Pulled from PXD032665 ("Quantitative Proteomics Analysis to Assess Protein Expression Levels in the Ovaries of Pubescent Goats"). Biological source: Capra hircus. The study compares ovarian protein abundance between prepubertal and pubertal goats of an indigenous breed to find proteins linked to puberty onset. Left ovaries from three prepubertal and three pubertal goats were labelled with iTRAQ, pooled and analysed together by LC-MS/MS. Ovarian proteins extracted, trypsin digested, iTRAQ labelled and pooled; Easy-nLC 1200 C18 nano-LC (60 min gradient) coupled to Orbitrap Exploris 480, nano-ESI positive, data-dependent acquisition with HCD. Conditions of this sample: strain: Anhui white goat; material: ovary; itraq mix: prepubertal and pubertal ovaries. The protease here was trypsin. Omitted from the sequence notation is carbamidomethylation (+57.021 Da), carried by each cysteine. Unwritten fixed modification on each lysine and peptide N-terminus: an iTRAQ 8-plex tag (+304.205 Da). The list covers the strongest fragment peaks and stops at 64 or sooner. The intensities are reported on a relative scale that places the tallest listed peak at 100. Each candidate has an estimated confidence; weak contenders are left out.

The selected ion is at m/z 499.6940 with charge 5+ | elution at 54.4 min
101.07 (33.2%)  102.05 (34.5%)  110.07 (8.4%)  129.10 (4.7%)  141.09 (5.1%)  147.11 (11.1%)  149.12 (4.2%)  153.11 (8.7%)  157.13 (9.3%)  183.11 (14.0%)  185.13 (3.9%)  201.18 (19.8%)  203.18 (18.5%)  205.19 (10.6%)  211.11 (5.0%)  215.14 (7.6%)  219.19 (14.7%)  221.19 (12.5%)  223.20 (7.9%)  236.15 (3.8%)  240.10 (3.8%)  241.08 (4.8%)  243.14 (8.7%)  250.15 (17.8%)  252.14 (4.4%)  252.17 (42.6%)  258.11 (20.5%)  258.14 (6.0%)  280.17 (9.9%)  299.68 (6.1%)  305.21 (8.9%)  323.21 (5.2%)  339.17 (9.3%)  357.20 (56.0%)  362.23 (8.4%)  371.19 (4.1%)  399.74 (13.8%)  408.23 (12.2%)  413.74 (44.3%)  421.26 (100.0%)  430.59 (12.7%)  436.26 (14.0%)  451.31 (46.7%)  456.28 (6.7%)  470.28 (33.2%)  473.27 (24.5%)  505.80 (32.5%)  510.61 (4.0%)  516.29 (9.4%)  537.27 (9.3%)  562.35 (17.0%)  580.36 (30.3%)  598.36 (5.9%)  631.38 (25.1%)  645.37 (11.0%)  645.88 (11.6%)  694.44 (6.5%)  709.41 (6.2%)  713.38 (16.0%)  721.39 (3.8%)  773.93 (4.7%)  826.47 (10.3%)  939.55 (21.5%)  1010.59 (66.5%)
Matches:
  GHVDILAPT(-h2o)VQELAALEK (prob. 85%)
Chemical formula: C99[13C]14H188N28[15N]2O32 | Error: -3.2 ppm | Share of listed intensity explained: 58% | Bonds covered: 12 of 17
Peak labels: Imm-Q (101.07) | Imm-E (102.05) | Imm-H (110.07) | internal LA-CO (157.13) | internal T(-h2o)V (183.11) | internal LA (185.13) | internal EL-CO (215.14) | internal EL (243.14) | b2²⁺ (250.15) | internal QE (258.11) | internal PT(-h2o)V (280.17) | b3²⁺ (299.68) | b4²⁺ (357.20) | b1 (362.23) | internal QEL (371.19) | b5²⁺ (413.74) | y1 (451.31) | b6²⁺ (470.28) | b7²⁺ (505.80) | internal PT(-h2o)VQE (537.27) | y2-H2O (562.35) | y2 (580.36) | b3 (598.36) | b10²⁺ (645.37) | b10²⁺+i (645.88) | b11²⁺ (709.41) | b4 (713.38) | b12²⁺ (773.93) | b5 (826.47) | b6 (939.55) | b7 (1010.59)